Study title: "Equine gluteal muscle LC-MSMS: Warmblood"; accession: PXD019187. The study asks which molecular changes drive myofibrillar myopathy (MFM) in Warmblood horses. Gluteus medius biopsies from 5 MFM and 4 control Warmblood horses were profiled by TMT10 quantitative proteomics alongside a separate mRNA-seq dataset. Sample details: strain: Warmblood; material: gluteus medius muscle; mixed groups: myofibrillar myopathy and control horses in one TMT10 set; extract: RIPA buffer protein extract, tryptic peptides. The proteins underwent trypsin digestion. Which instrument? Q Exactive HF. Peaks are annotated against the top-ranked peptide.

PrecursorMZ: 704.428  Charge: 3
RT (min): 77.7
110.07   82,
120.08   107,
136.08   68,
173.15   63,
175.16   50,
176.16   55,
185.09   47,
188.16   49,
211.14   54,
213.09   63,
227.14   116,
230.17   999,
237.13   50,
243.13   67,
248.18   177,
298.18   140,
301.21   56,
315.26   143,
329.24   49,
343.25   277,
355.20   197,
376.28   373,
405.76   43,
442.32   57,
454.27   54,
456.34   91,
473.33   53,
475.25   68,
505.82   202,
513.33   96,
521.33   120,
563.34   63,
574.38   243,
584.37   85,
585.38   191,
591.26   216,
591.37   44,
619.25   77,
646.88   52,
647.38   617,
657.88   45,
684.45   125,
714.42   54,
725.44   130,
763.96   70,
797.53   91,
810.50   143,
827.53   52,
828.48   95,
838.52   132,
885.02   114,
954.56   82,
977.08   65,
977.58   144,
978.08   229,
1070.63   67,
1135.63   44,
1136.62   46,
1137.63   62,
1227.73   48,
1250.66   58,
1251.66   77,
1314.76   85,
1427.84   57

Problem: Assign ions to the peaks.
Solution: 376.28: y1 +K(+229.16), 574.38: y3 +PT, 827.53: y5 +PR, 521.33: y7²⁺ +TL, 1227.73: y9 +GE, 1314.76: y10 +S, 657.88: y10²⁺, 1427.84: y11 +L, 714.42: y11²⁺, 763.96: y12²⁺ +V, 828.48: y13²⁺ +E, 885.02: y14²⁺ +L, 343.25: b1 +(+229.16)-L, 456.34: b2 +L, 585.38: b3 +E, 684.45: b4 +V, 797.53: b5 +L, 1070.63: b8 +SGE, 810.50: y5-NH3, 405.76: y5-NH3²⁺, 315.26: a1, 230.17: whole tag

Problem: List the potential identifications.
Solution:
#1 (+229.16)-LLEVLSGETLPRPTK(+229.16), very strong

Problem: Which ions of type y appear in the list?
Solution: y1, y3, y5, y7, y9, y10, y11, y12, y13 and y14.

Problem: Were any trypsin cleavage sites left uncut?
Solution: Zero missed sites.